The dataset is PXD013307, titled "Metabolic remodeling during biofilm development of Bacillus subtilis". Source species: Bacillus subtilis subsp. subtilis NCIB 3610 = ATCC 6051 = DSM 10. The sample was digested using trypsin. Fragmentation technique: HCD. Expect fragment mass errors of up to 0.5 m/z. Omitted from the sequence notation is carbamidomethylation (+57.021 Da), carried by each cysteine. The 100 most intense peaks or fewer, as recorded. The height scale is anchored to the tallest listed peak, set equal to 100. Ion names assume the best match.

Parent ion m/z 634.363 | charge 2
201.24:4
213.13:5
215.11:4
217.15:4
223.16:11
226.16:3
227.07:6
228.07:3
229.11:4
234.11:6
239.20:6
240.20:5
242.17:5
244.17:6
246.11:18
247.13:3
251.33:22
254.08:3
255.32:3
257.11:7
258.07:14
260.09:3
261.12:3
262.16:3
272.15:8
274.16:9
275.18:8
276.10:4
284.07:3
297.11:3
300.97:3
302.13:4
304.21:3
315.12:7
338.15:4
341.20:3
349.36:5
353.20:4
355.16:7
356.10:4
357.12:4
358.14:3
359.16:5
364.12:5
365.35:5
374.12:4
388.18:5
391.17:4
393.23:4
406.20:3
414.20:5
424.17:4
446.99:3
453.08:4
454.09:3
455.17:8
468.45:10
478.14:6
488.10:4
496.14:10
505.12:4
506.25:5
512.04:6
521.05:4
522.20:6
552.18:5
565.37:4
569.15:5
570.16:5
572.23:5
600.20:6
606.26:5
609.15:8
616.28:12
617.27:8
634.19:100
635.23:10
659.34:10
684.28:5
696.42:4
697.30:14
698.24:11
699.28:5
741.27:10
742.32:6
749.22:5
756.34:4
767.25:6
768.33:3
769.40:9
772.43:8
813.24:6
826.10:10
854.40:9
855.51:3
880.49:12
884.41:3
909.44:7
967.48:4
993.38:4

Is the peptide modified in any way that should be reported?
No, nothing to report.

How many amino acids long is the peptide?
Number of residues: 11.

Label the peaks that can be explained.
388.18 -> y3, 572.23 -> y5, 659.34 -> y6, 772.43 -> y7, 909.44 -> y8, 455.17 -> y8++, 246.11 -> b2, 359.16 -> b3, 496.14 -> b4, 609.15 -> b5, 696.42 -> b6, 767.25 -> b7, 880.49 -> b8, 993.38 -> b9, 257.11 -> y2-H2O, 229.11 -> b2-NH3, 341.20 -> b3-H2O, 478.14 -> b4-H2O, 768.33 -> b7 M+1

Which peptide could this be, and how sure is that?
MNIHISALIQK
Estimated confidence: confident, 99%

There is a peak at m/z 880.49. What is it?
The annotation at m/z 880.49 is b8, which stands for the first 8 residues (MNIHISAL), charge 1+.

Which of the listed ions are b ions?
b2, b3, b4, b5, b6, b7, b8 and b9.